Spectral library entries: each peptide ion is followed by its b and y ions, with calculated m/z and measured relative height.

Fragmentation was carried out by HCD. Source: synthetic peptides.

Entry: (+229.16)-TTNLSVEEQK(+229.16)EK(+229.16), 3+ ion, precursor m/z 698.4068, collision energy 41
331.218 [56.0] [b1]
376.276 [76.0] [y1]
431.792 [17.0] [y3++]
432.266 [34.0] [b2]
495.821 [25.0] [y4++]
505.318 [38.0] [y2]
546.308 [100.0] [b3]
560.342 [25.0] [y5++]
624.864 [19.0] [y6++]
659.393 [56.0] [b4]
717.914 [28.0] [y8++]
746.425 [72.0] [b5]
774.456 [17.0] [y9++]
794.951 [8.0] [b10++]
831.477 [12.0] [y10++]
845.493 [35.0] [b6]
859.472 [16.0] [b11++]
862.576 [16.0] [y3]
882.001 [20.0] [y11++]
974.536 [32.0] [b7]
990.635 [10.0] [y4]
1103.578 [21.0] [b8]
1119.677 [14.0] [y5]
1231.637 [15.0] [b9]
1248.720 [34.0] [y6]
1347.788 [12.0] [y7]
1434.820 [22.0] [y8]
1547.905 [6.0] [y9]

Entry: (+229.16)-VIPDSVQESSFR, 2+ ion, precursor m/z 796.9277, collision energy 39
175.119 [17.0] [y1]
322.187 [4.0] [y2]
329.239 [100.0] [b1]
409.219 [3.0] [y3]
442.323 [47.0] [b2]
496.251 [20.0] [y4]
576.270 [2.0] [y10++]
625.294 [3.0] [y5]
654.402 [15.0] [b4]
741.434 [10.0] [b5]
753.353 [4.0] [y6]
840.503 [8.0] [b6]
852.421 [2.0] [y7]
939.453 [36.0] [y8]
968.561 [3.0] [b7]
1054.480 [4.0] [y9]
1097.604 [2.0] [b8]
1151.533 [42.0] [y10]
1264.617 [13.0] [y11]
1418.736 [2.0] [b11]

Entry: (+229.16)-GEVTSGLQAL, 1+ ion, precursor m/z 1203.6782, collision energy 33
132.102 [2.0] [y1]
287.192 [12.0] [b1]
331.198 [6.0] [y3]
416.234 [89.0] [b2]
515.303 [79.0] [b3]
616.350 [73.0] [b4]
689.383 [2.0] [y7]
703.382 [54.0] [b5]
760.404 [100.0] [b6]
873.488 [91.0] [b7]
1001.547 [98.0] [b8]
1072.584 [44.0] [b9]

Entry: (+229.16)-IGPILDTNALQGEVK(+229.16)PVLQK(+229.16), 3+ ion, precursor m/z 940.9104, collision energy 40
343.254 [67.0] [b1]
376.276 [40.0] [y1]
400.276 [33.0] [b2]
497.328 [4.0] [b3]
504.334 [30.0] [y2]
585.902 [9.0] [y6++]
610.413 [48.0] [b4]
617.418 [35.0] [y3]
635.437 [5.0] [y7++]
699.958 [3.0] [y8++]
716.487 [8.0] [y4]
723.497 [21.0] [b5]
728.469 [7.0] [y9++]
792.498 [7.0] [y10++]
813.540 [100.0] [y5]
838.524 [47.0] [b6]
849.040 [3.0] [y11++]
939.571 [10.0] [b7]
941.580 [11.0] [y13++]
992.104 [6.0] [y14++]
1004.596 [6.0] [b15++]
1053.614 [24.0] [b8]
1124.651 [25.0] [b9]
1170.797 [14.0] [y6]
1237.735 [13.0] [b10]
1239.738 [4.0] [y19++]
1269.866 [5.0] [y7]
1365.794 [6.0] [b11]
1422.815 [3.0] [b12]
1455.930 [11.0] [y9]
1551.858 [9.0] [b13]
1583.989 [5.0] [y10]
1650.926 [6.0] [b14]

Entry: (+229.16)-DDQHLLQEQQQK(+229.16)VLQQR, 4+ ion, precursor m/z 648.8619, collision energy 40
175.119 [19.0] [y1]
303.178 [4.0] [y2]
345.197 [6.0] [b1]
363.174 [61.0] [b4++]
419.716 [18.0] [b5++]
431.236 [5.0] [y3]
460.224 [50.0] [b2]
476.258 [5.0] [b6++]
500.827 [5.0] [y6++]
540.288 [3.0] [b7++]
544.320 [9.0] [y4]
564.856 [5.0] [y7++]
588.283 [100.0] [b3]
604.809 [2.0] [b8++]
628.885 [8.0] [y8++]
643.389 [9.0] [y5]
668.838 [2.0] [b9++]
692.915 [12.0] [y9++]
725.342 [32.0] [b4]
757.436 [18.0] [y10++]
821.465 [22.0] [y11++]
838.426 [5.0] [b5]
878.007 [31.0] [y12++]
934.549 [10.0] [y13++]
951.510 [3.0] [b6]
1000.646 [3.0] [y6]
1128.705 [2.0] [y7]
1256.764 [2.0] [y8]
1513.865 [2.0] [y10]

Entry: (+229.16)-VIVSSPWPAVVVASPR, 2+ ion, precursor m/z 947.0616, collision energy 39
175.119 [4.0] [y1]
272.172 [12.0] [y2]
329.239 [100.0] [b1]
359.204 [5.0] [y3]
430.241 [6.0] [y4]
442.323 [70.0] [b2]
529.309 [5.0] [y5]
541.391 [32.0] [b3]
628.423 [20.0] [b4]
715.455 [16.0] [b5]
727.446 [2.0] [y7]
798.483 [1.0] [y8]
895.536 [12.0] [y9]
998.587 [9.0] [b7]
1081.615 [2.0] [y10]
1166.677 [1.0] [b9]
1178.668 [18.0] [y11]
1265.700 [7.0] [y12]
1352.732 [12.0] [y13]
1451.801 [7.0] [y14]
1564.885 [5.0] [y15]